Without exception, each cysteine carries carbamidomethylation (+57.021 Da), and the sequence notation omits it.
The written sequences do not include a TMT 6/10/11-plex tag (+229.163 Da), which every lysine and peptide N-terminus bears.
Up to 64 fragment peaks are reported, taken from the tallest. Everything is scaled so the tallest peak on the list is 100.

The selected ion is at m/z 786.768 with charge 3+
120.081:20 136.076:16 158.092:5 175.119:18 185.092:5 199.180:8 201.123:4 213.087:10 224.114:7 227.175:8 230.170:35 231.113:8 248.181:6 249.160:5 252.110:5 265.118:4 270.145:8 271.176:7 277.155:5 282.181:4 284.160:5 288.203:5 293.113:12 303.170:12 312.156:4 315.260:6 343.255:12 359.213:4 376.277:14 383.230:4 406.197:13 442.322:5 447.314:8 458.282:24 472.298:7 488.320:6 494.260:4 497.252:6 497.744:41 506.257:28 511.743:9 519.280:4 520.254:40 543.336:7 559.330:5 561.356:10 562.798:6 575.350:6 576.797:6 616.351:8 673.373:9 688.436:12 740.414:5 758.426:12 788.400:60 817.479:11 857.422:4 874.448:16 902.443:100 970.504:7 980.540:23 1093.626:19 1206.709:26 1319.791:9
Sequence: LDTGGDNHLLLYELSSIIR
Est. probability: 99%
Other contenders: -
Mods: only the fixed ones
Chemical formula: C102[13C]4H173N26[15N]O33
Monoisotopic mass: 2357.2794 Da
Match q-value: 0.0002
Protein match: cAMP and cAMP-inhibited cGMP 3',5'-cyclic phosphodiesterase 10A (Pde10a, Q9QYJ6)
Residues: 96-114
Protein's organism: Rattus norvegicus
Residues whose order the peaks leave open: S16-I17
Marked peaks: {"y(1)": 175.12, "y(2)": 288.20, "y(4)": 488.32, "y(5)": 575.35, "y(6)": 688.44, "y(7)": 817.48, "y(8)": 980.54, "y(9)": 1093.63, "y(10)": 1206.71, "y(11)": 1319.79, "b(1)": 343.26, "b(2)": 458.28, "b(3)": 559.33, "b(4)": 616.35, "b(5)": 673.37, "b(6)": 788.40, "b(7)": 902.44, "b(8) 2+": 520.25, "b(9) 2+": 576.80, "y(1)-NH3": 158.09, "y(2)-NH3": 271.18, "b(8)-NH3 2+": 511.74, "b(16)-H2O 2+": 970.50, "a(1)": 315.26, "a(7)": 874.45, "int(LL-CO)": 199.18, "int(LS)": 201.12, "int(NH-CO)": 224.11, "int(LL)": 227.18, "int(LY-CO)": 249.16, "int(NH)": 252.11, "int(YE-CO)": 265.12, "int(LY)": 277.16, "int(YE)": 293.11, "int(LYE)": 406.20, "int(LLYE)": 519.28, "imm Y": 136.08, "intact tag": 230.17}

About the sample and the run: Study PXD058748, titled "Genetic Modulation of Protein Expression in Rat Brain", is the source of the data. Biological source: Rattus norvegicus. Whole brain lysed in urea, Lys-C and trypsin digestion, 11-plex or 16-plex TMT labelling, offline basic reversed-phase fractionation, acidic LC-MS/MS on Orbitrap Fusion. Recorded for this sample: material: whole brain. Protease: trypsin. Fragmentation by HCD; spectra measured on Orbitrap Fusion.